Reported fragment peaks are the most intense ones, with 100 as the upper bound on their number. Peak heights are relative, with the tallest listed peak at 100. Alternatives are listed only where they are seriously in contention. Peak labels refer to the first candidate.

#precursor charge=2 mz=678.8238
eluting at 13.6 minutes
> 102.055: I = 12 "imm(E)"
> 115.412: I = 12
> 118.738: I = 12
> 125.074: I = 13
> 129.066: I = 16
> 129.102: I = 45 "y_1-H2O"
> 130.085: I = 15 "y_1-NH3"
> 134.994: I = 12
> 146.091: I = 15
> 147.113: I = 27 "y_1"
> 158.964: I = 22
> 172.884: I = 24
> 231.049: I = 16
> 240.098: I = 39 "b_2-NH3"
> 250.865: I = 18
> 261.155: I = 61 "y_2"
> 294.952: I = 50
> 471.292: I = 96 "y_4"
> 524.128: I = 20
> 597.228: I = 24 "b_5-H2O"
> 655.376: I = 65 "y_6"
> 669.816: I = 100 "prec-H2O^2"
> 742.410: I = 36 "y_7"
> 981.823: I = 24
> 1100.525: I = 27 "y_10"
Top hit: QQENDSPSPLNK
Probability: 0.99
PTMs: none; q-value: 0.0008; Protein: Replication timing regulatory factor 1 S homeolog (rif1.S, I6N3H5); Location: 2043-2054

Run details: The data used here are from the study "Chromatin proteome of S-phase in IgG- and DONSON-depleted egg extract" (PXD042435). Sample from Xenopus laevis. Sample details: material: egg extract replicating chromatin; fraction: band 02. Digestion: trypsin. Instrument | Orbitrap Fusion Lumos.